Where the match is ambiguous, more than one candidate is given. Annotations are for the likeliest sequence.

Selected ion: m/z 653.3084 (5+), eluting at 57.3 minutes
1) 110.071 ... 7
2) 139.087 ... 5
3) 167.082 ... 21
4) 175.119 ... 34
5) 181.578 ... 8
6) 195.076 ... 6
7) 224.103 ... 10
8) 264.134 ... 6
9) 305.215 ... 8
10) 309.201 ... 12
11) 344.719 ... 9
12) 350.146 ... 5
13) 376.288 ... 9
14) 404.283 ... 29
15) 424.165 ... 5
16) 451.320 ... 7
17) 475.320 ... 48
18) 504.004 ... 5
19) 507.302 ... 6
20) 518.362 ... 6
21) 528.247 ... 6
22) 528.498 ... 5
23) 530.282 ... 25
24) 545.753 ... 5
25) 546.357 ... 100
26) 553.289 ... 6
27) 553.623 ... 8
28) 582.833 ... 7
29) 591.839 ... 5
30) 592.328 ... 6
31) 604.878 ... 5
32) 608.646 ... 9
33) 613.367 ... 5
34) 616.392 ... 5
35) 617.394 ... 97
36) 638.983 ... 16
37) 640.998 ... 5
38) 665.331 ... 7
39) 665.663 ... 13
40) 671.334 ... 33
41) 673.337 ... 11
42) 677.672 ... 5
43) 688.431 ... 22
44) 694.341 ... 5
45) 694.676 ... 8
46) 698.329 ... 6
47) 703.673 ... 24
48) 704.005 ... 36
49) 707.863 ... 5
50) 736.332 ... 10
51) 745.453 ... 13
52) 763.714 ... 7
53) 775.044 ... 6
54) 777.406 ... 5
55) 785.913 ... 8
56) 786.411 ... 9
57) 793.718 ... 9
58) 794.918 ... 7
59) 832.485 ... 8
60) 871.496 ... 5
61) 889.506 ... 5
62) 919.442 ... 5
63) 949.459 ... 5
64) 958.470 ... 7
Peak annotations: 175.119 = y1 | 613.367 = y5 | 591.839 = y9^2 | 794.918 = y13^2 | 530.282 = y13^3 | 404.283 = b1 | 475.320 = b2 | 546.357 = b3 | 617.394 = b4 | 688.431 = b5 | 745.453 = b6 | 832.485 = b7 | 889.506 = b8 | 582.833 = y9-H2O^2 | 785.913 = y13-H2O^2 | 786.411 = y13-NH3^2 | 871.496 = b8-H2O | 376.288 = a1 | 518.362 = a3 | 110.071 = H immonium | 305.215 = tag ion
Possible identities:
#1 [+304.2071]-VAAAAGSGPS[+79.9663]PPC[+57.0215]S[+79.9663]PGHDRERQPLLDR 98%
Theoretical neutral mass: 3261.5076 Da
Backbone bonds with an ion: 12 of 26
From protein: Phosphatidylinositol 4-kinase type 2-alpha (Pi4k2a, Q2TBE6)
Species: Mus musculus
Order not shown by the fragments: P9-S14, P15-D18, R19-Q22, P23-D26

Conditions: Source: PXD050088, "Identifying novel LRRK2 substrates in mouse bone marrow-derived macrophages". Organism: Mus musculus. Experimental condition: material: bone marrow-derived macrophages. The peptides result from digestion with trypsin. Instrument: Orbitrap Eclipse, HCD.